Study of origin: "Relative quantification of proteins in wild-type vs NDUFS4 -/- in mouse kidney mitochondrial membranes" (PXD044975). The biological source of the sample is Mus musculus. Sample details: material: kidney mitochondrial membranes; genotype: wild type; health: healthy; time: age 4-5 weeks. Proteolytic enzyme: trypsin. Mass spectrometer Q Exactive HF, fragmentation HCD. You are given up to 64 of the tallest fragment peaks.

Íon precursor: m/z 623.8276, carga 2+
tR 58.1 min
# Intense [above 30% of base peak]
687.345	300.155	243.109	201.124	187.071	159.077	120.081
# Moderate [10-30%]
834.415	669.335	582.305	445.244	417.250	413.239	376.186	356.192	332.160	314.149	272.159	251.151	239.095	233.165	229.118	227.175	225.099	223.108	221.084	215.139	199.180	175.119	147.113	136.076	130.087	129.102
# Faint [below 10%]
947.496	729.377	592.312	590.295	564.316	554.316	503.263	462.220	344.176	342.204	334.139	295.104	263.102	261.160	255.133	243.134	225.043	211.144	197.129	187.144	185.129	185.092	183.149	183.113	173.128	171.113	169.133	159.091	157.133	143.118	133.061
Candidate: DAILFPSFIHS (50%) or DALLFPSFIHS (50%)
The I/L forms fit the peaks equally well.
Measured neutral mass: 1245.641 Da
Annotated peaks (best match):
120.081: immonium F
157.133: int AI-CO
159.077: a(2)
185.092: int PS
185.129: int AI
187.071: b(2)
199.180: int IL-CO
225.099: y(2)-H2O
227.175: int IL
233.165: int LF-CO
243.109: y(2)
251.151: int IH
261.160: int LF
272.159: a(3)
300.155: b(3)
314.149: int FPS-H2O
332.160: int FPS
344.176: y(6)^2+
356.192: y(3)
413.239: b(4)
445.244: int LFPS
503.263: y(4)
582.305: int PSFIH
590.295: y(5)
669.335: y(6)-H2O
687.345: y(6)
834.415: y(7)
947.496: y(8)